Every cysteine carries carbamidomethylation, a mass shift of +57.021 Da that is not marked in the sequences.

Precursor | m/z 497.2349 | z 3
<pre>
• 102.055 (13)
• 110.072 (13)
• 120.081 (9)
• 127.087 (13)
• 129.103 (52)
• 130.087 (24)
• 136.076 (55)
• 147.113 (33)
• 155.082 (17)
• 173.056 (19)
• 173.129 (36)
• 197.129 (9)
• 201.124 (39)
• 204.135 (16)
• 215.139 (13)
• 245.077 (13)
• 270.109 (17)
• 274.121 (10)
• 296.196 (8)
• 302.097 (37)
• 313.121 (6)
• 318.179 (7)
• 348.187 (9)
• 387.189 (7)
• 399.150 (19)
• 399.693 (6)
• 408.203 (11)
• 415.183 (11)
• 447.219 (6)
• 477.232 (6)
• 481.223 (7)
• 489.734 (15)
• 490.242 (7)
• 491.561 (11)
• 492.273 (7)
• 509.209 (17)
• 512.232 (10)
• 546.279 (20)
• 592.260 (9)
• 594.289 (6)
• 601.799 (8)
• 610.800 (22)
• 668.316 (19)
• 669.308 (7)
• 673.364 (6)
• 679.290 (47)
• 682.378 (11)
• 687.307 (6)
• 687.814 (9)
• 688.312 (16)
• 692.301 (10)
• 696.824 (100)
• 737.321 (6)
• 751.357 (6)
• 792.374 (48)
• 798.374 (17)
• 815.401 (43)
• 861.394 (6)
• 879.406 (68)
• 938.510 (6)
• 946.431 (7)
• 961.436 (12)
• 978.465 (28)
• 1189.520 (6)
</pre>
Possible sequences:
* PGDEIYPRDENGK, 99%
Mods: none
Chemical formula: C63H96N18O24
Error: -1.1 ppm
Intensity explained: 61%
Source protein: Aldo-keto reductase family 1 member D1 (AKR1D1, P51857)
Taxon: Homo sapiens
Neutral mass: 1488.683 Da
Stretches of unproven order: P7-D9
Assignments: 102.055 = immonium E; 127.087 = a2; 129.103 = y1-H2O; 130.087 = y1-NH3; 136.076 = immonium Y; 147.113 = y1; 155.082 = b2; 173.056 = int GD; 204.135 = y2; 245.077 = int DE; 270.109 = b3; 302.097 = int GDE; 318.179 = y3; 399.150 = b4; 399.693 = y7-NH3^2; 408.203 = y7^2; 415.183 = int GDEI; 447.219 = y4; 481.223 = y8-NH3^2; 489.734 = y8^2; 491.561 = parent-NH3^3; 512.232 = b5; 546.279 = y9^2; 601.799 = y10-H2O^2; 610.800 = y10^2; 668.316 = y11^2; 687.814 = y12-H2O^2; 688.312 = y12-NH3^2; 696.824 = y12^2; 798.374 = y7-NH3; 815.401 = y7; 961.436 = y8-NH3; 978.465 = y8

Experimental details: In terms of species, the sample is from Homo sapiens. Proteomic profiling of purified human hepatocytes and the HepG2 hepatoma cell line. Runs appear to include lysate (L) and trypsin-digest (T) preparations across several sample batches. Recorded for this sample: method: Q Exactive, LC-MS/MS. The proteins were cleaved with trypsin. Tandem mass spectra were obtained by HCD.